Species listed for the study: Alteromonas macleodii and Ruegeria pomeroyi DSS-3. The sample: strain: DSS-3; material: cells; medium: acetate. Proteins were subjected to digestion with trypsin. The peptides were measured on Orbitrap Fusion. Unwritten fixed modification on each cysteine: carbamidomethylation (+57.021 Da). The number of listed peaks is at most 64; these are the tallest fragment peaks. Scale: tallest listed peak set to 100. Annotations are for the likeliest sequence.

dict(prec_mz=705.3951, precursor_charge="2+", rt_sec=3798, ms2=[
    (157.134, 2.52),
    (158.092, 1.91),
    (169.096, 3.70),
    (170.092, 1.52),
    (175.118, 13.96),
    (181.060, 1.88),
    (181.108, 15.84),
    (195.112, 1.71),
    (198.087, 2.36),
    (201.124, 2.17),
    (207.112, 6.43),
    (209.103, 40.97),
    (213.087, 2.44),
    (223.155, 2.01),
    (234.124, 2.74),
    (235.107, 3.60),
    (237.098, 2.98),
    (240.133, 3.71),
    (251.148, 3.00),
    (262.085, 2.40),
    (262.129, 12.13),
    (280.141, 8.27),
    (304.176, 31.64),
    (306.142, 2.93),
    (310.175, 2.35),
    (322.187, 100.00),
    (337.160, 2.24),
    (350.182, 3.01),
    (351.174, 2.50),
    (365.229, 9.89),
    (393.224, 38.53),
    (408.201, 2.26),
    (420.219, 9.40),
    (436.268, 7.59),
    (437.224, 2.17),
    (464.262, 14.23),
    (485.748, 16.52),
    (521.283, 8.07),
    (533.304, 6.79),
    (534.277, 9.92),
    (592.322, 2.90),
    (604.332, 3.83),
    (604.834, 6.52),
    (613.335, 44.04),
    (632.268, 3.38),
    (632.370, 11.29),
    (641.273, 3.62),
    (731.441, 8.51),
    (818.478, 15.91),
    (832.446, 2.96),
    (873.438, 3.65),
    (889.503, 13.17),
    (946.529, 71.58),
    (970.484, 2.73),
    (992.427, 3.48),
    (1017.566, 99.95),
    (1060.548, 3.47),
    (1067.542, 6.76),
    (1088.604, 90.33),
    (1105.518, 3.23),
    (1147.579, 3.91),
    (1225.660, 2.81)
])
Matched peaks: 175.12 (y1 +R) | 420.22 (y4 +SGT) | 533.30 (y5 +L) | 632.37 (y6 +V) | 731.44 (y7 +V) | 818.48 (y8 +S) | 889.50 (y9 +A) | 946.53 (y10 +G) | 1017.57 (y11 +A) | 1088.60 (y12 +A) | 1225.66 (y13 +H) | 613.34 (y13++) | 322.19 (b3 +ALH) | 393.22 (b4 +A) | 464.26 (b5 +A) | 521.28 (b6 +G) | 592.32 (b7 +A) | 158.09 (y1-NH3) | 604.33 (y13-H2O++) | 304.18 (b3-H2O) | 157.13 (a2) | 365.23 (a4) | 436.27 (a5) | 181.11 (internal HA-CO) | 201.12 (internal LS) | 209.10 (internal HA) | 223.16 (internal LH-CO) | 251.15 (internal LH) | 280.14 (internal HAA) | 337.16 (internal HAAG)
Best match: ALHAAGASVVLSGTR
How sure: 0.99
Modifications: none | Intensity explained: 84% | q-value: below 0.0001 | Source protein: 3-oxoacyl-[acyl-carrier-protein] reductase (fabG, Q5LR56) | Residues: 25-39 | Taxon: Ruegeria pomeroyi | Measured neutral mass: 1408.776 Da | Order not shown by the fragments: A1-L2, S12-T14